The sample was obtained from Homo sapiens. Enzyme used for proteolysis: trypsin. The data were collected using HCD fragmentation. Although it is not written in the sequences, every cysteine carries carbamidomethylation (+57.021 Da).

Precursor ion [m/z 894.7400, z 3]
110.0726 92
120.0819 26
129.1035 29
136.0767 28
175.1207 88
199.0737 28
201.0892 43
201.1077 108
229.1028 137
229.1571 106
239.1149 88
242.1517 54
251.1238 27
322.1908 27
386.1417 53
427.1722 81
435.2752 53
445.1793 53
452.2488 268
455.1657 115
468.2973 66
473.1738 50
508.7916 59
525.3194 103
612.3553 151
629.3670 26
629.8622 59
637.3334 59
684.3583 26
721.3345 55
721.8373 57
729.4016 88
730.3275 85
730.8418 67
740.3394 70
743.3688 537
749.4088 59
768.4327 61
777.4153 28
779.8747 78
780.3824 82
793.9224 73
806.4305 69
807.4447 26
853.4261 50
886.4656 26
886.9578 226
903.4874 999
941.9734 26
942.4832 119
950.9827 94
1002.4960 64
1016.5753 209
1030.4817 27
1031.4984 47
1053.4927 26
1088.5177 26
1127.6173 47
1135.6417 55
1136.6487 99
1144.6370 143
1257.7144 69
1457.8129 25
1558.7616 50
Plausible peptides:
* CLESMCQ(+0.98)GEEAELQLPGHSGPPVR	90%
* CLESMCQGEEAELQLPGHSGPPVR via the M+1 peak	10%
Modified residues: deamidation on Q7 | Bond coverage: 14 of 23 | Measured neutral mass: 2681.198 Da | Order not fixed by the main ion series: C1-M5, C6-Q7, G8-E9, A11-E12, P21-V23
Annotation, taking the likeliest candidate:
y1	175.12
y4	468.30
y5	525.32
y6	612.36
y7	749.41
y8	806.43
y9	903.49
y9²⁺	452.25
y10	1016.58
y10²⁺	508.79
y11	1144.64
y12	1257.71
y12²⁺	629.37
y14	1457.81
y14²⁺	729.40
y15²⁺	793.92
y17²⁺	886.96
y19²⁺	1031.50
y9-NH3	886.47
y11-NH3	1127.62
y18-H2O²⁺	942.48
y20-NH3²⁺	1088.52
int EA	201.09
int LQ	242.15
imm. H	110.07